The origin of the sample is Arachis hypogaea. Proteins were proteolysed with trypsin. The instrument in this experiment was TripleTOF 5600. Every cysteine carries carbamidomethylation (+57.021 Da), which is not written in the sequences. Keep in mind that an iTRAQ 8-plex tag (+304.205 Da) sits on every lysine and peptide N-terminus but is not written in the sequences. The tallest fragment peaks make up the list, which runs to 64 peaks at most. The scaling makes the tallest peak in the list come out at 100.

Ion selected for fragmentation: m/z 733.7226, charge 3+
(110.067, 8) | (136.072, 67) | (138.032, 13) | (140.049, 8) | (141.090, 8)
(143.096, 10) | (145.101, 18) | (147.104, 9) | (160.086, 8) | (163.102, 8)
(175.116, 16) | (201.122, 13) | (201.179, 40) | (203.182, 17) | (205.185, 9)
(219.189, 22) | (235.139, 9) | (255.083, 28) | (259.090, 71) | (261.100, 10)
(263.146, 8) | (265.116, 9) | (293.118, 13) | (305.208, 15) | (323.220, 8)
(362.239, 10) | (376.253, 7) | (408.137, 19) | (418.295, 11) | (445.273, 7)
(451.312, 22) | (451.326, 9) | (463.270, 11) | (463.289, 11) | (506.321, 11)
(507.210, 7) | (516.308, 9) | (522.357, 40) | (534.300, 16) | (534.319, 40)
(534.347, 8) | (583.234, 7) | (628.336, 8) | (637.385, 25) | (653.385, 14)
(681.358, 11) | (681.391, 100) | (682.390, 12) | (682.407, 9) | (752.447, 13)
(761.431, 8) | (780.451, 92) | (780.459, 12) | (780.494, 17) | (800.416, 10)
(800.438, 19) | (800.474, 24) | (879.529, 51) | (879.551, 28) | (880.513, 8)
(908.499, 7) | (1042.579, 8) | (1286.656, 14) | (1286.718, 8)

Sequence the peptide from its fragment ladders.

With a charge of 3+, the precursor at m/z 733.7226 amounts to 2198.146 Da as a neutral molecule.

The y-ion series, read from the C-terminus, with a start of 19.018 (water plus a proton):
y1 451.312: +432.294 = K(+304.21)
y2 522.357: +71.045 = A
y3 637.385: +115.028 = D
y4 800.438: +163.053 = Y
Gap between the last y ion and the whole peptide (MH+): 1398.72 = residues left unassigned

Beginning at a proton (1.007), read the b ions from the N-terminus:
b1 362.239: +361.232 = G with the terminal +304.21
b2 463.289: +101.050 = T
b3 534.319: +71.030 = A
b4 681.391: +147.072 = F
b5 780.459: +99.068 = V
b6 879.529: +99.070 = V
b7 1042.579: +163.050 = Y
b9 1286.656: +244.077 = a gap, perhaps D + E, or M(+15.99) + P

Across the two ladders, b 1286.656 to the complement of y 800.438: 113.07 = L/I

These steps get as far as GTAFVVY(244.077 Da)LYDAK, leaving the gaps open. L is written for L/I.

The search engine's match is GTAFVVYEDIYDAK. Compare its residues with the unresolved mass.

The gap of 244.077 is ED, calculated 244.070.
Total: 2198.172 Da calculated, 2198.146 Da from the precursor.

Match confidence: very high
Peak identities: 362.24 [b1] | 445.27 [b2-H2O] | 451.31 [y1] | 463.29 [b2] | 506.32 [a3] | 507.21 [VYED internal] | 516.31 [b3-H2O] | 522.36 [y2] | 534.32 [b3] | 637.39 [y3] | 681.39 [b4] | 682.39 [b4 isotope] | 780.46 [b5] | 800.44 [y4] | 879.53 [b6] | 1042.58 [b7] | 1286.66 [b9]